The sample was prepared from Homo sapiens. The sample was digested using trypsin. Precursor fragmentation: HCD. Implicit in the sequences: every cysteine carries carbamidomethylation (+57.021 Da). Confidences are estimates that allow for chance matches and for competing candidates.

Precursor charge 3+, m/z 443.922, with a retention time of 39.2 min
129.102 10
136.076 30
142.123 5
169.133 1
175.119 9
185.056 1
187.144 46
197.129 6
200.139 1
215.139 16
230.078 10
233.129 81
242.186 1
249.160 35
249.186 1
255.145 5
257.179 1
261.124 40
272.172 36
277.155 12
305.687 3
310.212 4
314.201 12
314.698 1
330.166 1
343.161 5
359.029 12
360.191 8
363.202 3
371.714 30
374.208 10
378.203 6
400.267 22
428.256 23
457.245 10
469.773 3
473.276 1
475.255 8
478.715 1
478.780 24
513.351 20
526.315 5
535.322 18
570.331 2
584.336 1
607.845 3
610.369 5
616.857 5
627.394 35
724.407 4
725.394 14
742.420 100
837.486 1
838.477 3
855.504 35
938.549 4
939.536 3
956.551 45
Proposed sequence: PYITIN[Deamidated]NLKPR
Assignment confidence: 0.99
Molecular formula: C61H100N16O17
Protein: Pregnancy-specific beta-1-glycoprotein 8 (PSG8, Q9UQ74)
Residues: 242-252
Organism: Homo sapiens
Residues the ladder does not order: none
Fragment assignments:
129.102 10 ?
136.076 30 immonium Y
142.123 5 ?
169.133 1 ?
175.119 9 y1
185.056 1 ?
187.144 46 internal-IT-CO
197.129 6 internal-IT-H2O
200.139 1 ?
215.139 16 internal-IT
230.078 10 internal-N[Deamidated]N
233.129 81 a2
242.186 1 internal-LK
249.160 35 internal-YI-CO
249.186 1 ?
255.145 5 y2-NH3
257.179 1 y4++
261.124 40 b2
272.172 36 y2
277.155 12 internal-YI
305.687 3 y5-NH3++
310.212 4 ?
314.201 12 y5++
314.698 1 ?
330.166 1 internal-TIN[Deamidated]
343.161 5 internal-IN[Deamidated]N
359.029 12 ?
360.191 8 internal-YIT-H2O
363.202 3 y6-NH3++
371.714 30 y6++
374.208 10 b3
378.203 6 internal-YIT
400.267 22 y3
428.256 23 y7++
457.245 10 b4-H2O
469.773 3 y8-H2O++
473.276 1 ?
475.255 8 b4
478.715 1 ?
478.780 24 y8++
513.351 20 y4
526.315 5 y9-H2O++
535.322 18 y9++
570.331 2 b5-H2O
584.336 1 ?
607.845 3 y10-H2O++
610.369 5 y5-NH3
616.857 5 y10++
627.394 35 y5
724.407 4 ?
725.394 14 y6-NH3
742.420 100 y6
837.486 1 ?
838.477 3 y7-NH3
855.504 35 y7
938.549 4 y8-H2O
939.536 3 ?
956.551 45 y8